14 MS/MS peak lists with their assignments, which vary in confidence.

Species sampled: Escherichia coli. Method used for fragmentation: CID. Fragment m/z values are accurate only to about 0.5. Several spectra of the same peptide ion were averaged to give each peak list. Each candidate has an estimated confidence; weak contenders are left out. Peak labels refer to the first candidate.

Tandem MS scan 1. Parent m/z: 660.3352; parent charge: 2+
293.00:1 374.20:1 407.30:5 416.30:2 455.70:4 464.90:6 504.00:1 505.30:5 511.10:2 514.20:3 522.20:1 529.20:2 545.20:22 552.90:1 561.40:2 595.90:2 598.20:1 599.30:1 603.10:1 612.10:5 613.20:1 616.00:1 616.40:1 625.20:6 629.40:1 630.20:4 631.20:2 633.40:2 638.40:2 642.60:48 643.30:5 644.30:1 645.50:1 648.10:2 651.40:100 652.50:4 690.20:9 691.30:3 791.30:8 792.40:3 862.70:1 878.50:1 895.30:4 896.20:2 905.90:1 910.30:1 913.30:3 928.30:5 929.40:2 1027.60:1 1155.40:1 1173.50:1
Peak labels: {"y3": 407.30, "y6": 690.20, "y7": 791.30, "y8": 928.30, "y8^2": 464.90, "y10^2": 595.90, "b4": 529.20, "b5": 630.20, "b8": 913.30, "y8-H2O^2": 455.70, "b4-H2O": 511.10, "b5-H2O": 612.10, "b8-H2O": 895.30, "parent-H2O^2": 651.40, "b5-H2O isotope": 613.20, "b5 isotope": 631.20, "y6 isotope": 691.30, "y7 isotope": 792.40, "b8-H2O isotope": 896.20, "y8 isotope": 929.40}
Sequence: EYVHTPADLFK - secure, 99%
Protein: DNA ligase (ligA, P15042)

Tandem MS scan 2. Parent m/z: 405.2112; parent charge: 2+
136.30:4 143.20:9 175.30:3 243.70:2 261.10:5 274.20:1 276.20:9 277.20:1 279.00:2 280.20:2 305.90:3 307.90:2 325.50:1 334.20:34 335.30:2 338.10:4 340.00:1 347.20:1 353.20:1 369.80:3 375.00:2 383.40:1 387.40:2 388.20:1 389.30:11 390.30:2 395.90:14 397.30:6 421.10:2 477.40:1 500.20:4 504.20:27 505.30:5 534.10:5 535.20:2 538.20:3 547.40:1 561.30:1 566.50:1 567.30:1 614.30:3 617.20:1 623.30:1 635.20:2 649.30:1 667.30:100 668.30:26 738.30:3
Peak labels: {"y1": 175.30, "y2": 276.20, "y3": 389.30, "y4": 504.20, "y5": 667.30, "y5^2": 334.20, "y6": 738.30, "y6^2": 369.80, "b2": 143.20, "b3": 305.90, "b4": 421.10, "b5": 534.10, "parent-H2O^2": 395.90, "y3 isotope": 390.30, "y4 isotope": 505.30, "b5 isotope": 535.20, "y5 isotope": 668.30}
Sequence: AAYDLTR - secure, 99%
Protein: sn-glycerol-3-phosphate-binding periplasmic protein UgpB (ugpB, P0AG80)

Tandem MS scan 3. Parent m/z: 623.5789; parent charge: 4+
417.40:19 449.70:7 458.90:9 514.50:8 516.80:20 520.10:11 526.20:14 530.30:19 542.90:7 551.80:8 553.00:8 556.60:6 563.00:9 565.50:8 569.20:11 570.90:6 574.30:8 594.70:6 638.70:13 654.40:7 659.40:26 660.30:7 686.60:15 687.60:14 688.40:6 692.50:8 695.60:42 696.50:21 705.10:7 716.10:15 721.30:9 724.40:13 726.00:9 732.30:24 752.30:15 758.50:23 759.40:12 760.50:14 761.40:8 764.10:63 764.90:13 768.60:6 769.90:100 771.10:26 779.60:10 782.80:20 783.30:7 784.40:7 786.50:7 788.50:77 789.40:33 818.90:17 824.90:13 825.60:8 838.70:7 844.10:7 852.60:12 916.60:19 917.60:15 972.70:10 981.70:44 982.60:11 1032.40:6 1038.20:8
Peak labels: {"y4": 417.40, "y5": 530.30, "y6": 659.40, "y7": 788.50, "y8": 916.60, "y8^2": 458.90, "y20^3": 769.90, "b11^2": 574.30, "b12^2": 638.70, "b13^2": 695.60, "b15^2": 852.60, "b17^2": 981.70, "b13-H2O^2": 686.60, "b14-H2O^2": 779.60, "y6 isotope": 660.30, "y7 isotope": 789.40}
Sequence: ALLTNVHGLNLENWQEELAQAK - secure, 99%
Protein: Bifunctional aspartokinase/homoserine dehydrogenase 1 (thrA, P00561)

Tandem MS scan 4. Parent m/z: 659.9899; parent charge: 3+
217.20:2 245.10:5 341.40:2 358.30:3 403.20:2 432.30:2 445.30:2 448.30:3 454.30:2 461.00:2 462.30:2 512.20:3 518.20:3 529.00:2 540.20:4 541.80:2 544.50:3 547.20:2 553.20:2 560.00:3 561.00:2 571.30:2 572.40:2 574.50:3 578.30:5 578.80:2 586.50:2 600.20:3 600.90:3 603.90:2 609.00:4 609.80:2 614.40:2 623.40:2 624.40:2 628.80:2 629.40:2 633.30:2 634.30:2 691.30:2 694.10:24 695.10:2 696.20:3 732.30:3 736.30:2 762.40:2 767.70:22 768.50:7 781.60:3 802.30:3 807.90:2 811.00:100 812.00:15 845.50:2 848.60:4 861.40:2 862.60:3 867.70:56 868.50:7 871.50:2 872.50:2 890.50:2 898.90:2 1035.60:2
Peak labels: {"y5": 633.30, "y6": 732.30, "y7": 845.50, "y10^2": 544.50, "y11^2": 609.00, "y13^2": 694.10, "y14^2": 767.70, "y15^2": 811.00, "y16^2": 867.70, "b2": 245.10, "b3": 358.30, "b7": 762.40}
Sequence: DEISFVAENGALVYEHGK - secure, 99%
Protein: Sugar phosphatase YbiV (ybiV, P75792)

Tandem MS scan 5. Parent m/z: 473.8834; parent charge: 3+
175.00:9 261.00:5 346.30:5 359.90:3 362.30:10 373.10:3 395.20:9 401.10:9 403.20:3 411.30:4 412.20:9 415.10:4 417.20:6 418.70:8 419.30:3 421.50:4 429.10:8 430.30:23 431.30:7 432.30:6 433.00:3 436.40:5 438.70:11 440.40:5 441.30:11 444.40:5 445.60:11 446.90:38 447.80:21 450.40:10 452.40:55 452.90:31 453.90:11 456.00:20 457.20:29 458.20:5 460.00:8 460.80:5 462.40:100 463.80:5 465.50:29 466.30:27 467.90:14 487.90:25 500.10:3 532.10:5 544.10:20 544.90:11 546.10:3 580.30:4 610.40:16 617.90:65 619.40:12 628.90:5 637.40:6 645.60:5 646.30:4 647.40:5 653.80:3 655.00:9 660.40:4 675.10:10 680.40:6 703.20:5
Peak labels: {"y5": 619.40, "y7^2": 452.40, "y8^2": 487.90, "y10^2": 617.90, "y11^2": 675.10, "y11^3": 450.40, "b7^2": 401.10, "b10^2": 580.30, "b4-NH3": 429.10, "parent-H2O^3": 467.90}
Sequence: ANM[Oxidation]LAHM[Oxidation]ETQNK - secure, 99%
Protein: Periplasmic chaperone Spy (spy, P77754)

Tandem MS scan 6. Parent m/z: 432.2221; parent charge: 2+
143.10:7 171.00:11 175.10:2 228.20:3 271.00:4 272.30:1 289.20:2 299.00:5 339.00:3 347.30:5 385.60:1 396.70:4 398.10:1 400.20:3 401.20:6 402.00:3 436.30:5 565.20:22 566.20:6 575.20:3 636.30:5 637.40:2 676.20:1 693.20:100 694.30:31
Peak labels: {"y1": 175.10, "y2": 289.20, "y3": 436.30, "y4": 565.20, "y5": 636.30, "y6": 693.20, "y6^2": 347.30, "y7^2": 396.70, "b2": 171.00, "b3": 228.20, "b4": 299.00, "b6": 575.20, "a2": 143.10, "a5": 400.20, "y4 isotope": 566.20, "y5 isotope": 637.40, "y6 isotope": 694.30}
Sequence: AVGAEFNR - secure, 99%
Protein: Ethanolamine ammonia-lyase large subunit (eutB, P0AEJ6)

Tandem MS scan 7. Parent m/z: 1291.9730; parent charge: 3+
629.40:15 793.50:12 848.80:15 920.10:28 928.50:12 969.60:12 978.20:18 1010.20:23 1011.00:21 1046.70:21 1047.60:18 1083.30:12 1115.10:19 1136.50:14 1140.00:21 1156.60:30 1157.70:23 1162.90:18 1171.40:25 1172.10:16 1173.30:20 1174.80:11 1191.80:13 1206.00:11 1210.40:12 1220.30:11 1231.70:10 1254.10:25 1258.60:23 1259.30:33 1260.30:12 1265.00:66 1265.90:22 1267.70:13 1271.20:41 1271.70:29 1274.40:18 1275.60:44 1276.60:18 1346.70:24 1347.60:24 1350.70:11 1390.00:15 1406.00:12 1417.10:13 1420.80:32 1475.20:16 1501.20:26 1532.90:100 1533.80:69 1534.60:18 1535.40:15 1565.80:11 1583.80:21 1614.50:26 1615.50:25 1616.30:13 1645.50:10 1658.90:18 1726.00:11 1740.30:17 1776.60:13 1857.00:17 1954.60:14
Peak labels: {"y10": 1046.70, "y11": 1174.80, "y12": 1275.60, "y13": 1346.70, "y18^2": 1010.20, "y20^2": 1136.50, "y28^2": 1614.50, "b15^2": 928.50, "b18^2": 1115.10, "b20^2": 1265.00, "b22^2": 1350.70, "y11-H2O": 1156.60, "y12-NH3": 1258.60, "y30-H2O^2": 1726.00, "b19^2 or b10-H2O": 1171.40, "y14 or y27^2": 1532.90, "y11-H2O isotope": 1157.70, "y12 isotope": 1276.60, "y13 isotope": 1347.60}
Sequence: EFEQIYPKPGWVEHDPM[Oxidation]EIWATQSSTLVEVLAK - probable, 90%
Protein: Glycerol kinase (glpK, P0A6F3)

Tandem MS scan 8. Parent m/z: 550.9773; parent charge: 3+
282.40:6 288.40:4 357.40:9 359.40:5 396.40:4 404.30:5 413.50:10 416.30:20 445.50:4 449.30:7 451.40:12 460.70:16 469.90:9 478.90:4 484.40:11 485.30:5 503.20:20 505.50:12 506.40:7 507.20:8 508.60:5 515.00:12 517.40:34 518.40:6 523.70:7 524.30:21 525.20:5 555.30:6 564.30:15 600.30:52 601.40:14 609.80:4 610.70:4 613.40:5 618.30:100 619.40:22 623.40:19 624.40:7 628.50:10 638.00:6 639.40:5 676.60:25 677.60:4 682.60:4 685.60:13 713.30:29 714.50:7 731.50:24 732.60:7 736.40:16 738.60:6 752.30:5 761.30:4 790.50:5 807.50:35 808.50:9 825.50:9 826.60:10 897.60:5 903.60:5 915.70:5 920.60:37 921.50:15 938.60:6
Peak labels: {"y2": 288.40, "y3": 359.40, "y4": 416.30, "y5": 503.20, "y6": 618.30, "y7": 731.50, "y9": 915.70, "y10^2": 515.00, "y11^2": 564.30, "y12^2": 628.50, "y13^2": 685.60, "b5": 524.30, "b6": 623.40, "b7": 736.40, "b8": 807.50, "b8^2": 404.30, "b9": 920.60, "b9^2": 460.70, "b10^2": 517.40, "y9-H2O": 897.60, "y13-H2O^2": 676.60, "b8-NH3": 790.50, "b5 isotope": 525.20, "y6 isotope": 619.40, "b6 isotope": 624.40, "y7 isotope": 732.60, "b8 isotope": 808.50, "b9 isotope": 921.50}
Sequence: E[Glu->pyro-Glu]AVNQVIALLDSGALR - secure, 99%
Protein: 2,3,4,5-tetrahydropyridine-2,6-dicarboxylate N-succinyltransferase (dapD, P0A9D8)

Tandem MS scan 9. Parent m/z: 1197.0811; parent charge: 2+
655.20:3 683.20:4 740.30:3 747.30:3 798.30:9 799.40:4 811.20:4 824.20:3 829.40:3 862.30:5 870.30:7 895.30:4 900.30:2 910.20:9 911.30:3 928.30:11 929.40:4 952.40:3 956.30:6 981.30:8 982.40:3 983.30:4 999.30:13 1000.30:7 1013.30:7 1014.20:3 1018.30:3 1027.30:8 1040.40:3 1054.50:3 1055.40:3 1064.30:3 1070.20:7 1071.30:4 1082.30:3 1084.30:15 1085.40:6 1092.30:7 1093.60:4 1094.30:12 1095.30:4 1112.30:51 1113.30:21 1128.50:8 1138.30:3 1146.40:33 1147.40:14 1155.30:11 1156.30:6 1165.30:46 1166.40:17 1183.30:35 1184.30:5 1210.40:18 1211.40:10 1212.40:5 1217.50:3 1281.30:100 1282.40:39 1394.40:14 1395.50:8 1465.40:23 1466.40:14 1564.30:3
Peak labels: {"y9": 1113.30, "y10": 1210.40, "y11": 1281.30, "y12": 1394.40, "y13": 1465.40, "y20^2": 1040.40, "b10": 928.30, "b11": 999.30, "b12": 1112.30, "b13": 1183.30, "b9-H2O": 811.20, "b10-H2O": 910.20, "b11-H2O": 981.30, "b12-H2O": 1094.30, "b13-H2O": 1165.30, "a10": 900.30, "a12": 1084.30, "b10-H2O isotope": 911.30, "b10 isotope": 929.40, "b11-H2O isotope": 982.40, "b11 isotope": 1000.30, "b13-H2O isotope": 1166.40, "b13 isotope": 1184.30, "y10 isotope": 1211.40, "y11 isotope": 1282.40, "y12 isotope": 1395.50, "y13 isotope": 1466.40}
Sequence: ELAGVAGC[Carbamidomethyl]AVAIAPPEM[Oxidation]YIDMAK - favoured, 75%; else ELAGVAGC[Carbamidomethyl]AVAIAPPEMYIDM[Oxidation]AK - outside chance, 10%
Too few site-determining ions to place the modification firmly.
Protein: Triosephosphate isomerase (tpiA, P0A858)

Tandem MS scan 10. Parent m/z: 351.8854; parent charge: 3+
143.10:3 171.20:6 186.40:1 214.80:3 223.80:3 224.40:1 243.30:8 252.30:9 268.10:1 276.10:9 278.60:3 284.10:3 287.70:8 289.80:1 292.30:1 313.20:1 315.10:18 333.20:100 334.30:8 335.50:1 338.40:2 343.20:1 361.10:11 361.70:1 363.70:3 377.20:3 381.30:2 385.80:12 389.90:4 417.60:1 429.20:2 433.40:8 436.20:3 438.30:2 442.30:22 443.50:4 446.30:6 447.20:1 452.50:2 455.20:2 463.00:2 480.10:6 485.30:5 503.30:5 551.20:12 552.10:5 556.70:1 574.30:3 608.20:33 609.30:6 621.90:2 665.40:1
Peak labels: {"y2": 276.10, "y3": 333.20, "y4": 446.30, "y5": 503.30, "y5^2": 252.30, "y6": 574.30, "y6^2": 287.70, "y8^2": 385.80, "y9^2": 442.30, "b2": 171.20, "b3": 284.10, "b6": 551.20, "b7": 608.20, "b8^2": 361.10, "b9^2": 389.90, "y3-H2O": 315.10, "y5-H2O^2": 243.30, "a2": 143.10, "y4 isotope": 447.20, "b6 isotope": 552.10, "b7 isotope": 609.30}
Sequence: AVIPVAGLGTR - secure, 99%
Protein: UTP--glucose-1-phosphate uridylyltransferase (galU, P0AEP3)

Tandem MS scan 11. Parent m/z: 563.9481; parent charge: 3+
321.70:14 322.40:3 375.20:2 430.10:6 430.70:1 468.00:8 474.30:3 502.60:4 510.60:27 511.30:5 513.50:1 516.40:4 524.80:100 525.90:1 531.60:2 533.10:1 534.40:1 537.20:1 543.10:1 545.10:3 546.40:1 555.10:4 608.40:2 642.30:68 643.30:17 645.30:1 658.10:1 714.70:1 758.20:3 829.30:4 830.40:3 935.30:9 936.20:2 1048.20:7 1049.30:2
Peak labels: {"y3": 375.20, "y4": 474.30, "y6": 642.30, "y6^2": 321.70, "b8": 935.30, "b8^2": 468.00, "b9^2": 524.80, "b14^2": 758.20, "y6 isotope": 643.30, "b8 isotope": 936.20}
Sequence: DPLNSM[Oxidation]M[Oxidation]NIPAVLSR - probable, 90%
Protein: NADH-quinone oxidoreductase subunit L (nuoL, P33607)

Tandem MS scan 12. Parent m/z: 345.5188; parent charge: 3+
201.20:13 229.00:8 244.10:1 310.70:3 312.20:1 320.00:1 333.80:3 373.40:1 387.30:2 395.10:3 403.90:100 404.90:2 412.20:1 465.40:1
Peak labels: {"y6^2": 310.70, "y7^2": 403.90, "b2": 229.00, "a2": 201.20}
Sequence: DLWHAPAPK - secure, 99%

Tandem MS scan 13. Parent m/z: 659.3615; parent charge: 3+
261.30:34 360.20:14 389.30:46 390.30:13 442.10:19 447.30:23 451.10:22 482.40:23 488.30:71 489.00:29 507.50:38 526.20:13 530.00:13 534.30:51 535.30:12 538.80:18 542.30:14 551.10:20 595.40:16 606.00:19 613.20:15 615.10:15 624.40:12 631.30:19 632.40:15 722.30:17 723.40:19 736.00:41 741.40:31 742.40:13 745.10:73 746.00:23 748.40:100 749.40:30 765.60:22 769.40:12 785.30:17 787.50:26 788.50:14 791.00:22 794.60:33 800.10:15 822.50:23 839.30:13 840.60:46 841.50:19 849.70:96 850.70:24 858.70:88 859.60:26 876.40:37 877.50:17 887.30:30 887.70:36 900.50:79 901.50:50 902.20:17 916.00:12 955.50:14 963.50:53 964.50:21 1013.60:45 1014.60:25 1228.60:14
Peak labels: {"y4": 360.20, "y5": 447.30, "y6": 534.30, "y8": 748.40, "y9": 876.40, "y10": 963.50, "y10^2": 482.40, "y11^2": 538.80, "y12^2": 595.40, "y15^2": 745.10, "y16^2": 794.60, "b3": 389.30, "b4": 488.30, "b7": 787.50, "b8": 900.50, "b9": 1013.60, "b9^2": 507.50, "b10^2": 551.10, "b11": 1228.60, "b11^2": 615.10, "b14^2": 765.60, "b17^2": 887.30, "y7-H2O": 631.30, "b7-H2O": 769.40, "b11-H2O^2": 606.00, "b15-H2O^2": 800.10, "y3 or b2": 261.30, "b16-H2O^2 or y17-H2O^2": 849.70, "y17^2 or b16^2": 858.70, "b3 isotope": 390.30, "y6 isotope": 535.30, "y8 isotope": 749.40, "b7 isotope": 788.50, "y9 isotope": 877.50, "b8 isotope": 901.50, "y10 isotope": 964.50, "b9 isotope": 1014.60}
Sequence: FIQVPTTLLSQVDSSVGGK - secure, 99%
Protein: 3-dehydroquinate synthase (aroB, P07639)

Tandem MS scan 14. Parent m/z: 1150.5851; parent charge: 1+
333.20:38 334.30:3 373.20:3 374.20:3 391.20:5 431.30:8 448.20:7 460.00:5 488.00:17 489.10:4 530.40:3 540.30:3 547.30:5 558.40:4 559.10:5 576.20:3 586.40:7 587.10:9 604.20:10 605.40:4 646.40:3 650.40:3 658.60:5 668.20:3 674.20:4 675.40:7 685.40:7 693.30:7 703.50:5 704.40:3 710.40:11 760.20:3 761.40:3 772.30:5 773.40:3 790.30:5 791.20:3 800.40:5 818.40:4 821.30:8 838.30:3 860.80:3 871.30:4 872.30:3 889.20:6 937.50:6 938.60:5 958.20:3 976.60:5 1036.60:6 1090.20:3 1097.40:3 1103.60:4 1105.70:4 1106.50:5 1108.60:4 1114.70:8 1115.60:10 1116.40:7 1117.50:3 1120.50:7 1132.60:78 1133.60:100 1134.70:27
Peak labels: {"y3": 333.20, "y6": 710.40, "b6": 604.20, "y4-NH3": 431.30, "parent-H2O": 1132.60, "parent-NH3": 1133.60}
Sequence: GGVVQYVDASR - secure, 99%
Protein: DNA-directed RNA polymerase subunit beta (rpoB, P0A8V2)